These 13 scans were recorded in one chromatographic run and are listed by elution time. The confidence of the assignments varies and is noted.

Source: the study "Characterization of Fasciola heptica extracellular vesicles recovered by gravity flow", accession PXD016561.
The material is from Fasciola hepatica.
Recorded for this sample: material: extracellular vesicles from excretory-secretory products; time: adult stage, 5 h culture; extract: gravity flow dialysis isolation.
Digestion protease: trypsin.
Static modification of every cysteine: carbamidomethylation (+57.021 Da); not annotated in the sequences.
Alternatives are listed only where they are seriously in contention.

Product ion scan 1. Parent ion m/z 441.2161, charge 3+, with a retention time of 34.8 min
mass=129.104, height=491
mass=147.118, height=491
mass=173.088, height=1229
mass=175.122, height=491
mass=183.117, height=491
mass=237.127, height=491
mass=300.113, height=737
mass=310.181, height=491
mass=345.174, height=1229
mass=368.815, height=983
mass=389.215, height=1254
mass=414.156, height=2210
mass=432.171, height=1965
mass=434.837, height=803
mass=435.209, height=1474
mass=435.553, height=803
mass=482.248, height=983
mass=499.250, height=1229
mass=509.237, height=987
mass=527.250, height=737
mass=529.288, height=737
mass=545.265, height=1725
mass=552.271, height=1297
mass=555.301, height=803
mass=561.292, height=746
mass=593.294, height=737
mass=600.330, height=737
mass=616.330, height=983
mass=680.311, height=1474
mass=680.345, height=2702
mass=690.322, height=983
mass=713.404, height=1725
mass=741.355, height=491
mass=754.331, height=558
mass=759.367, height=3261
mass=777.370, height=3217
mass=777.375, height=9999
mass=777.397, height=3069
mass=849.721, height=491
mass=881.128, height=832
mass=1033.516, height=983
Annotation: 593.294 = y5 | 777.375 = y7 | 432.171 = b5 | 545.265 = b6 | 129.104 = y1-H2O | 616.330 = y6-CH4SO | 759.367 = y7-H2O | 552.271 = y11-H2O++ | 414.156 = b5-H2O | 527.250 = b6-H2O | 435.209 = precursor-H2O+++ | 345.174 = int(SGSI)
Best candidate: AESGSIPSEM(+15.99)VAK - 0.90
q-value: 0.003
Protein's organism: Fasciola hepatica

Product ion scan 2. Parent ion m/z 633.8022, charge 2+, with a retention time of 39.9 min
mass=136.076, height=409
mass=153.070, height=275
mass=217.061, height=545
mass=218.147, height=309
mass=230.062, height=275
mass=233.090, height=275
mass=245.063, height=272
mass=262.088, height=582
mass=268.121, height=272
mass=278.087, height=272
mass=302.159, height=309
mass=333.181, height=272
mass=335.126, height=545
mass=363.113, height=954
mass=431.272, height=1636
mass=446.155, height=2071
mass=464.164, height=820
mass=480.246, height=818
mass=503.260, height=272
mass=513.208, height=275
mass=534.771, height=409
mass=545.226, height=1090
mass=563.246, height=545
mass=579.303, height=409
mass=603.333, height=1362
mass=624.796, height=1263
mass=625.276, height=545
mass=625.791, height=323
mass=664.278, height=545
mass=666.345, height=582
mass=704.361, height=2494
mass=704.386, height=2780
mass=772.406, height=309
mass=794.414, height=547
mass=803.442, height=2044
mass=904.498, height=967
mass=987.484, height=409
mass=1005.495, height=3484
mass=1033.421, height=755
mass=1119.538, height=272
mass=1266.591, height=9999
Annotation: 704.386 = y6 | 803.442 = y7 | 1005.495 = y9 | 503.260 = y9++ | 262.088 = b2 | 987.484 = y9-H2O | 245.063 = b2-NH3 | 624.796 = precursor-H2O++ | 625.276 = precursor-NH3++ | 1266.591 = precursor
Best candidate: NM(+15.99)SDVLSDEIK - 0.70

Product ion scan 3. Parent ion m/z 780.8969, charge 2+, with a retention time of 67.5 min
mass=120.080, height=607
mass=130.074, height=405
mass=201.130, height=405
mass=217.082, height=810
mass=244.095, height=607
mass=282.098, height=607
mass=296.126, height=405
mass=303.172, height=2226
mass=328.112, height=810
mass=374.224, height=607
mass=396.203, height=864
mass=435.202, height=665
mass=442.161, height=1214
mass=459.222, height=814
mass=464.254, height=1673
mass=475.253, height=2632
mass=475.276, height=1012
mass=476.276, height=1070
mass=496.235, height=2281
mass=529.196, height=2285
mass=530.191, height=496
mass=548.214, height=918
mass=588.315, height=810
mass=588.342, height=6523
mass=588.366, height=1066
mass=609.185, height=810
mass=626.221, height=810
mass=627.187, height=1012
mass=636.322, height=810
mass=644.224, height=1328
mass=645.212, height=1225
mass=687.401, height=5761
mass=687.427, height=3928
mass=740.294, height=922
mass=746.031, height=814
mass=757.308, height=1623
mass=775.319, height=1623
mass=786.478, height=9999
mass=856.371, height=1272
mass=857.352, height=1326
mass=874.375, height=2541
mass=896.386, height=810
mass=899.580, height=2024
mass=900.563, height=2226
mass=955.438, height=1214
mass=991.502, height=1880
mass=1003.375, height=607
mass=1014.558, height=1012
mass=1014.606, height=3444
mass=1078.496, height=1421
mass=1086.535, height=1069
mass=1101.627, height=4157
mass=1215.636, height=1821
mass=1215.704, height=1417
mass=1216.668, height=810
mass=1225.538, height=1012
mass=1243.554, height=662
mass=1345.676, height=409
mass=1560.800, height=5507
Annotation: 303.172 = y3 | 588.342 = y6 | 687.427 = y7 | 786.478 = y8 | 899.580 = y9 | 1014.606 = y10 | 1101.627 = y11 | 217.082 = b2 | 775.319 = b7 | 874.375 = b8 | 1086.535 = b10 | 328.112 = b3-H2O | 442.161 = b4-H2O | 529.196 = b5-H2O | 644.224 = b6-H2O | 645.212 = b6-NH3 | 757.308 = b7-H2O | 856.371 = b8-H2O | 857.352 = b8-NH3 | 955.438 = b9-H2O | 1560.800 = precursor | 244.095 = int(EN)
Best candidate: ESENSDIVVITAGAR - 0.99
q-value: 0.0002

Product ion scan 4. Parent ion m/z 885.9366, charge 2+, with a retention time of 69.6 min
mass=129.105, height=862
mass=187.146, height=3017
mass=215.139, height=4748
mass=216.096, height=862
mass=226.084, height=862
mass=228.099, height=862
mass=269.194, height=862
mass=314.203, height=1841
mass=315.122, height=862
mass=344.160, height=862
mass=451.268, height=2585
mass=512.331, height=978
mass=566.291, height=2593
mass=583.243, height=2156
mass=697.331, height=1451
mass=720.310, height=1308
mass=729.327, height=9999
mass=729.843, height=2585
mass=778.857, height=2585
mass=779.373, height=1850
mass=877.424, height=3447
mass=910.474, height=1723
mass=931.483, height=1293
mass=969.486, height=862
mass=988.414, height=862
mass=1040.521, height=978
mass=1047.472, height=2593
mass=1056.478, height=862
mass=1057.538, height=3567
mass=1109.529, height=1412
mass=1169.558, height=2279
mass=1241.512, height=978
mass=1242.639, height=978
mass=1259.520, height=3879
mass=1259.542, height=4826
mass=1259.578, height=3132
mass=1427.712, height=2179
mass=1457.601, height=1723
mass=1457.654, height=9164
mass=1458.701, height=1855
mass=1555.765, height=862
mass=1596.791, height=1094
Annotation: 451.268 = y3 | 566.291 = y4 | 910.474 = y7 | 1057.538 = y8 | 1427.712 = y12 | 1555.765 = y13 | 216.096 = b2 | 344.160 = b3 | 1040.521 = y8-NH3 | 583.243 = b6-H2O | 877.424 = precursor-NH3++
Best candidate: NTQGEAIFSKEDYLR - 0.90
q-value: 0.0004
Protein's organism: Fasciola hepatica

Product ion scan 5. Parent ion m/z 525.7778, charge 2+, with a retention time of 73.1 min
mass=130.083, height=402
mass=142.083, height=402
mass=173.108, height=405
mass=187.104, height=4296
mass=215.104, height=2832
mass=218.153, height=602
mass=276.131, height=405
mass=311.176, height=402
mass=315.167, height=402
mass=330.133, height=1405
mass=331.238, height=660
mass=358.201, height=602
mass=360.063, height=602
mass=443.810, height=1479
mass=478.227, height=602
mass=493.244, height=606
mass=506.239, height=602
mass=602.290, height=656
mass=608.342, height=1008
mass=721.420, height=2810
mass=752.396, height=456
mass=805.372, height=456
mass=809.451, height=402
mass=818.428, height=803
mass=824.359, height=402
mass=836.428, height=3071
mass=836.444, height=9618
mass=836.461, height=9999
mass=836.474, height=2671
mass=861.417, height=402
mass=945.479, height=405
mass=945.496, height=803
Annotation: 218.153 = y2 | 331.238 = y3 | 608.342 = y5 | 721.420 = y6 | 836.444 = y7 | 215.104 = b2 | 330.133 = b3 | 818.428 = y7-H2O | 187.104 = a2
Best candidate: DVDLNYLAK - 0.99
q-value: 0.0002
Protein's organism: Fasciola hepatica

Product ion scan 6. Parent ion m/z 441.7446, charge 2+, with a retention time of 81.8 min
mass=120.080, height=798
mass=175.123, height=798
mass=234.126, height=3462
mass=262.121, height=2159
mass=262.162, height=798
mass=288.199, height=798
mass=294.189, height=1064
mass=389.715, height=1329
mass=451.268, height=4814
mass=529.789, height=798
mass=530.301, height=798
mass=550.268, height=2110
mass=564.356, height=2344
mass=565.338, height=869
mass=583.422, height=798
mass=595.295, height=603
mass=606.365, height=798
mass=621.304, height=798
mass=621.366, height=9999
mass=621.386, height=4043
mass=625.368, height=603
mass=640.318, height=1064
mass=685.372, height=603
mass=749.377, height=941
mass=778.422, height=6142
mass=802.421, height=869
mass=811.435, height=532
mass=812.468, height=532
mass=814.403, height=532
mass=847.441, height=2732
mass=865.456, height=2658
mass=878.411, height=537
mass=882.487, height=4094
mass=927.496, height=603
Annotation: 175.123 = y1 | 288.199 = y2 | 451.268 = y3 | 564.356 = y4 | 621.366 = y5 | 262.121 = b2 | 595.295 = b5 | 234.126 = a2 | 882.487 = precursor | 120.080 = imm F
Best candidate: NFGLYIR - 0.95
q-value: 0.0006
Protein's organism: Fasciola hepatica

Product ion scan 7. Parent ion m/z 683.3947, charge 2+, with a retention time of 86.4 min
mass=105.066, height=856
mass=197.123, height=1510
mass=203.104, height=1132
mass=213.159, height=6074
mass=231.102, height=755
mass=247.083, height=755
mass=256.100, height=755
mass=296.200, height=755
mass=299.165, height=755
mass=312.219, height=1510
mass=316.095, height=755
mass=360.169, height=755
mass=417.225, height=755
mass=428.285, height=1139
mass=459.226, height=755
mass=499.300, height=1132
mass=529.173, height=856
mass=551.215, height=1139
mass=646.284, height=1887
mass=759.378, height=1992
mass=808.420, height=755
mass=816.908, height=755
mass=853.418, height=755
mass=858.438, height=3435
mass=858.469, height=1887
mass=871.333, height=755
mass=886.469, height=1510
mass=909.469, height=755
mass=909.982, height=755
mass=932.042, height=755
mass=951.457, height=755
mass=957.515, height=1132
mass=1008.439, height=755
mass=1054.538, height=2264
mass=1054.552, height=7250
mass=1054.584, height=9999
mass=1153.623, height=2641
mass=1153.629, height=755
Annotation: 417.225 = y3 | 646.284 = y5 | 759.378 = y6 | 858.438 = y7 | 957.515 = y8 | 1054.552 = y9 | 1153.629 = y10 | 213.159 = b2
Best candidate: LVVPVVLNDNQR - 0.99
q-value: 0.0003
Protein's organism: Fasciola hepatica

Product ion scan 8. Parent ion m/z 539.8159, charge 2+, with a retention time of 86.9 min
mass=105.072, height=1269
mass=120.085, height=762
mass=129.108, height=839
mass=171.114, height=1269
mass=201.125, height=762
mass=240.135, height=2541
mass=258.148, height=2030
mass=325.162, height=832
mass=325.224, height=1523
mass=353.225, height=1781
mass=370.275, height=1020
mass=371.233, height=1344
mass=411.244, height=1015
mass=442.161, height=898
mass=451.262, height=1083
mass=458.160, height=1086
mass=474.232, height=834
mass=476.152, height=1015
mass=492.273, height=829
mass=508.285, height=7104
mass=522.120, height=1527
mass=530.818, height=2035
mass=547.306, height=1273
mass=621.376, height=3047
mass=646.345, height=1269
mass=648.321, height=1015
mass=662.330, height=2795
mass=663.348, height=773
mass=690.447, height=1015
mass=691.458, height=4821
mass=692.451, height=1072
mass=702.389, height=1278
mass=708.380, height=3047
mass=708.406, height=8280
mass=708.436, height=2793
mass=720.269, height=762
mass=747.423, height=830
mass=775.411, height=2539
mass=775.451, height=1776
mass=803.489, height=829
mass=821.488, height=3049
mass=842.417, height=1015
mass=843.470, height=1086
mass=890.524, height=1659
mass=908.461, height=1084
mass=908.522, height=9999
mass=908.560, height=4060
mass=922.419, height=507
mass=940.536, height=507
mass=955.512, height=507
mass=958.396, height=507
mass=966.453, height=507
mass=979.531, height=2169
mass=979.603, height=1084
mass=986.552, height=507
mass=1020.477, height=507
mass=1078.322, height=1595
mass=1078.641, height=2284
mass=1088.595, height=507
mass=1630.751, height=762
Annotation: 451.262 = y3 | 508.285 = y4 | 621.376 = y5 | 708.406 = y6 | 821.488 = y7 | 411.244 = y7++ | 908.522 = y8 | 171.114 = b2 | 258.148 = b3 | 371.233 = b4 | 803.489 = y7-H2O | 890.524 = y8-H2O | 240.135 = b3-H2O | 353.225 = b4-H2O | 530.818 = precursor-H2O++ | 201.125 = int(SI)
Best candidate: VASISLGYLR - 0.99
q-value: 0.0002
Protein's organism: Fasciola hepatica

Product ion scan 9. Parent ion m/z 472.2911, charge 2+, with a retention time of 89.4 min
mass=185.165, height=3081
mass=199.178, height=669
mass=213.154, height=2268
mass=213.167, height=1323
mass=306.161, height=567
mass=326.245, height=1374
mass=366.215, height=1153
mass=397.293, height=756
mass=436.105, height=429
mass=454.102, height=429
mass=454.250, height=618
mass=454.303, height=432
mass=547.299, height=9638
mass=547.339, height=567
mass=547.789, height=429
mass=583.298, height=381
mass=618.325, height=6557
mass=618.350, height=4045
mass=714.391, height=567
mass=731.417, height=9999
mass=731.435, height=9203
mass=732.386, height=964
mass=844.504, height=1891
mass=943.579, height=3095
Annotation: 306.161 = y2 | 547.299 = y5 | 618.350 = y6 | 731.417 = y7 | 366.215 = y7++ | 844.504 = y8 | 326.245 = b3 | 454.303 = b5 | 714.391 = y7-NH3 | 185.165 = a2 | 943.579 = precursor
Best candidate: VLLAGALMR - 0.99
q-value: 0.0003
Protein's organism: Fasciola hepatica

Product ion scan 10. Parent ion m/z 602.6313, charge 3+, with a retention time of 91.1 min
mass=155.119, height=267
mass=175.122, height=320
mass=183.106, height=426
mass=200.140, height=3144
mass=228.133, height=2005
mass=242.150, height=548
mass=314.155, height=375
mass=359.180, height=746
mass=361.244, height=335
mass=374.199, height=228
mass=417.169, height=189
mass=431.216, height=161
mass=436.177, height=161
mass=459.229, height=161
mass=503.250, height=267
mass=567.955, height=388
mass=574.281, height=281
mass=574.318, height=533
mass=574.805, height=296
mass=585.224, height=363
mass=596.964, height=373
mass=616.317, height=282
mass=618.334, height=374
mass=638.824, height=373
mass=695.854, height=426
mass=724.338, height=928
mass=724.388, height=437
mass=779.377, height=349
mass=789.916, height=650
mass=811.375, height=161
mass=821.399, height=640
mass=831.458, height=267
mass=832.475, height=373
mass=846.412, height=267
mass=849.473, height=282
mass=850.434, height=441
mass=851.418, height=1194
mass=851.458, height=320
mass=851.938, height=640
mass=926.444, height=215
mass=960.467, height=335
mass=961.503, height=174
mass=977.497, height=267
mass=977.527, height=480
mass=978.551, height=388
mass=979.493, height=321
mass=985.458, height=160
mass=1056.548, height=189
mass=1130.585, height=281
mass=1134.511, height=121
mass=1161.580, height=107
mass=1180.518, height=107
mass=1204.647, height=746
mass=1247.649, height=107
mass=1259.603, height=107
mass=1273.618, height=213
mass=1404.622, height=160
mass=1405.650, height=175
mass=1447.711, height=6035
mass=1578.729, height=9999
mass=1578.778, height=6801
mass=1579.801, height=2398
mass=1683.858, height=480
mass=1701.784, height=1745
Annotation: 175.122 = y1 | 724.338 = y5 | 821.399 = y6 | 977.497 = y7 | 638.824 = y10++ | 695.854 = y11++ | 1447.711 = y12 | 1578.729 = y13 | 846.412 = y14++ | 228.133 = b2 | 359.180 = b3 | 960.467 = y7-NH3 | 1130.585 = y9-NH3 | 1259.603 = y10-NH3 | 811.375 = b8-H2O | 200.140 = a2 | 596.964 = precursor-NH3+++
Best candidate: NLMGNEGLRPFCIER - 0.99
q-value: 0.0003
Protein's organism: Fasciola hepatica

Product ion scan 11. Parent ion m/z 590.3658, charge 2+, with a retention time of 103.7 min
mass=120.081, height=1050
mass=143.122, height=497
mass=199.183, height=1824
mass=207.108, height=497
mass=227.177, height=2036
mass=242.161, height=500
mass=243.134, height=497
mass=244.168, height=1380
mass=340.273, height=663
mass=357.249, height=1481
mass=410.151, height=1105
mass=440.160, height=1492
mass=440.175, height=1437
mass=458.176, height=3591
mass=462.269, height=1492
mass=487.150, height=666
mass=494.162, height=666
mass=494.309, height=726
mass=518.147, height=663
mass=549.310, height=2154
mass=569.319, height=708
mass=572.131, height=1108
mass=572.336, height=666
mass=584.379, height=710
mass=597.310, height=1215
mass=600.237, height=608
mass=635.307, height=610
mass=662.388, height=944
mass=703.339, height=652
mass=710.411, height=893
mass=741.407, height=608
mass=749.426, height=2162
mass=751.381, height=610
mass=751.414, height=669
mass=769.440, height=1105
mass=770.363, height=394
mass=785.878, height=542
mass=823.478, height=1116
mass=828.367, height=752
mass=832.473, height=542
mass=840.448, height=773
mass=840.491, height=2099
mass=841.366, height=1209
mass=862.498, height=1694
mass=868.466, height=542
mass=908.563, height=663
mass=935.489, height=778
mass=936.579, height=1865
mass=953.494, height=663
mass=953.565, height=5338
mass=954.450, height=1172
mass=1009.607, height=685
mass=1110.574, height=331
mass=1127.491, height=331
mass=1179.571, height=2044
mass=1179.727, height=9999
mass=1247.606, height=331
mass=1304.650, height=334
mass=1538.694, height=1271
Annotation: 244.168 = y2 | 357.249 = y3 | 494.309 = y4 | 769.440 = y6 | 840.491 = y7 | 953.565 = y8 | 227.177 = b2 | 823.478 = b7 | 936.579 = b8 | 199.183 = a2 | 1179.727 = precursor | 120.081 = imm F
Best candidate: LLLAQFHLPK - 0.99
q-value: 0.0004
Protein's organism: Fasciola hepatica

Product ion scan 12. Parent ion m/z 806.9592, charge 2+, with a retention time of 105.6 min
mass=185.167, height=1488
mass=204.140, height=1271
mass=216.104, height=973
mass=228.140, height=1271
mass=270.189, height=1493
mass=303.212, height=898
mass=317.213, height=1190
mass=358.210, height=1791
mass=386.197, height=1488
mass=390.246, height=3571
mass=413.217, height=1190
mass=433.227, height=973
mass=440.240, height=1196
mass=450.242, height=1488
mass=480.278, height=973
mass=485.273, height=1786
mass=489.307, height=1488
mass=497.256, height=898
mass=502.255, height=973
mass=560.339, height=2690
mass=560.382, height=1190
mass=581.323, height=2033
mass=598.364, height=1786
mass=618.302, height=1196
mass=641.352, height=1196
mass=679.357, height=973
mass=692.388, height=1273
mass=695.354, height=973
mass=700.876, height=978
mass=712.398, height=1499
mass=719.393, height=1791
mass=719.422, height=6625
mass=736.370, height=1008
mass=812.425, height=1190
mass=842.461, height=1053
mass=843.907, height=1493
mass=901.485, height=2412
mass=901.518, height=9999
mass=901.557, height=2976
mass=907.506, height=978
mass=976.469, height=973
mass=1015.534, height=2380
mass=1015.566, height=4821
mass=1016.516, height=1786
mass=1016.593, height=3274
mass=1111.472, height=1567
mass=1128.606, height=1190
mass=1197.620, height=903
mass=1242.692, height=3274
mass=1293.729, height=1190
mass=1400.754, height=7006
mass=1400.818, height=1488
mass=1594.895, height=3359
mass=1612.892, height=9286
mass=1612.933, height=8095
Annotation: 489.307 = y5 | 560.339 = y6 | 901.518 = y9 | 1015.566 = y10 | 1242.692 = y12 | 1400.754 = y14 | 700.876 = y14++ | 485.273 = b5 | 598.364 = b6 | 712.398 = b7 | 581.323 = b6-NH3 | 185.167 = a2
Best candidate: LVGTNINPMIAVSVGK - 0.90
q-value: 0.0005
Protein's organism: Fasciola hepatica

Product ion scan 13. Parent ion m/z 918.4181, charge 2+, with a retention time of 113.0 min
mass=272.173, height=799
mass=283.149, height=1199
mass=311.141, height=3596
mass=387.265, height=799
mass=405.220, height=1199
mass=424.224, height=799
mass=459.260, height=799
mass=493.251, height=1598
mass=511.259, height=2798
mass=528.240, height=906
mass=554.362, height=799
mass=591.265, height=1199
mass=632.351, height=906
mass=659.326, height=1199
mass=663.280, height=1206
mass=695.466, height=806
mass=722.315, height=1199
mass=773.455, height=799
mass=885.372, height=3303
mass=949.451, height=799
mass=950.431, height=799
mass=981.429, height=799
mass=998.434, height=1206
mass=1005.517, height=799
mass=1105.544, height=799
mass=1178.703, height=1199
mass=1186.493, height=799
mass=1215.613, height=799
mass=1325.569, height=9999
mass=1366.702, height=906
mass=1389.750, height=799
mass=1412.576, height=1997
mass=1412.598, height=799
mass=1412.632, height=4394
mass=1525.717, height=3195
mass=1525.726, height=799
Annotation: 591.265 = y5 | 722.315 = y6 | 885.372 = y7 | 1325.569 = y11 | 663.280 = y11++ | 1412.598 = y12 | 311.141 = b2 | 424.224 = b3 | 511.259 = b4 | 981.429 = y8-NH3 | 493.251 = b4-H2O | 283.149 = a2
Best candidate: YFLSPDDIYMADETR - 0.90
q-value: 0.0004
Protein's organism: Fasciola hepatica